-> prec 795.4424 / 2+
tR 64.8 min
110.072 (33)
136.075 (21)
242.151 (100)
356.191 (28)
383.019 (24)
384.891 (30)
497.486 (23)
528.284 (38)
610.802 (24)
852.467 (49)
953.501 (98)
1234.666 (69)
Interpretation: LQNPAITGPAVPYSR(+6.02) - very likely, 90%
Modifications: a heavy SILAC label on R15; Monoisotopic mass: 1588.8669 Da; Mass error: +2.1 ppm; Share of listed intensity explained: 75%; Protein match: E3 ubiquitin-protein ligase NEDD4-like (NEDD4L, Q96PU5); Position in protein: 581-595; Species: Homo sapiens; Precursor neutral mass: 1588.870 Da
Fragment ions:
imm. Y 136.075
b2 242.151
b3 356.191
y4 528.284
y8 852.467
y9 953.501
y12 1234.666

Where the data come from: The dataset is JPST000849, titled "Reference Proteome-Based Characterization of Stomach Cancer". The sample material stems from Homo sapiens. Sample details: strain: SNU-1; material: cells; health: stomach cancer; fraction: fraction 7. The peptides result from digestion with trypsin. Spectra were acquired by HCD fragmentation; the instrument was Q Exactive.